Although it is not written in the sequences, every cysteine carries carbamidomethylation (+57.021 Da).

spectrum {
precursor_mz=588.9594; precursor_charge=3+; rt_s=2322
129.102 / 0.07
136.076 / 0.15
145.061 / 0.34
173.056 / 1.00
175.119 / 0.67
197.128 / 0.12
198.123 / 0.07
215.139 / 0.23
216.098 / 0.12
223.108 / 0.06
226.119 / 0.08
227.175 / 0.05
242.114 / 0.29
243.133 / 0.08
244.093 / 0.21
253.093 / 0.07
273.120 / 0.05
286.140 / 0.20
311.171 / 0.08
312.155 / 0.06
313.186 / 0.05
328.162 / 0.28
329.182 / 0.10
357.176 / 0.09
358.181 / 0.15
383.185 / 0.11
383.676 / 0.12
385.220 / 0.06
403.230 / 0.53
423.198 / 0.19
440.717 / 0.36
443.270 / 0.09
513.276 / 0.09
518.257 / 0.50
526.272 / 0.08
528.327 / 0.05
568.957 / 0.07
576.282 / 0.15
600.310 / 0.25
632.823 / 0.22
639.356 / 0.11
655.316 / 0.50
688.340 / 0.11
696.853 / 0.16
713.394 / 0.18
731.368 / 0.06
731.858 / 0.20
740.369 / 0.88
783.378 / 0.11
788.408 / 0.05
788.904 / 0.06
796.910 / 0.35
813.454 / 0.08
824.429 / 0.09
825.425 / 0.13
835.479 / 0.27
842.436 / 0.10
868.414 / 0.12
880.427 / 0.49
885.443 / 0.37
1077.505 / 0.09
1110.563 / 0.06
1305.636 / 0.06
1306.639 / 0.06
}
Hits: {"[Carbamyl]-ELSQLRDPQHDLDR": "99%"}
Modified residues: carbamylation on the N-terminus; Monoisotopic mass: 1763.8551 Da; Share of listed intensity explained: 70%; Backbone bonds with an ion: 11 of 13; Residues whose order the peaks leave open: R6-D7, L12-D13
Matched peaks:
b1: 173.056
y12 2+: 740.369
y1: 175.119
y3: 403.230
y4: 518.257
y5: 655.316
y7: 880.427
b7: 885.443
y7 2+: 440.717
y13 2+: 796.910
a1: 145.061
y5 2+: 328.162
y10 2+: 632.823
b2: 286.140
y12-NH3 2+: 731.858
y11 2+: 696.853
y9 2+: 576.282
internal-SQ: 216.098
b7-NH3: 868.414
y6-NH3 2+: 383.676
y6: 783.378
y6-H2O 2+: 383.185
y11-NH3 2+: 688.340
internal-LSQ: 329.182
internal-QLRD: 513.276
internal-LSQ-H2O: 311.171
internal-PQ: 226.119
internal-PQ-CO: 198.123
internal-HD: 253.093
y3-H2O: 385.220
b9: 1110.563
y12-H2O 2+: 731.368
y2-NH3: 273.120

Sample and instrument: Source species: Homo sapiens. Conditions of this sample: clinical group: histologically normal; time: adult; material: monocytes; extract: basic reversed-phase peptide fractionation; method: basic reversed-phase fractionation, LTQ Orbitrap Elite; fraction: 26. The fragmentation method was HCD.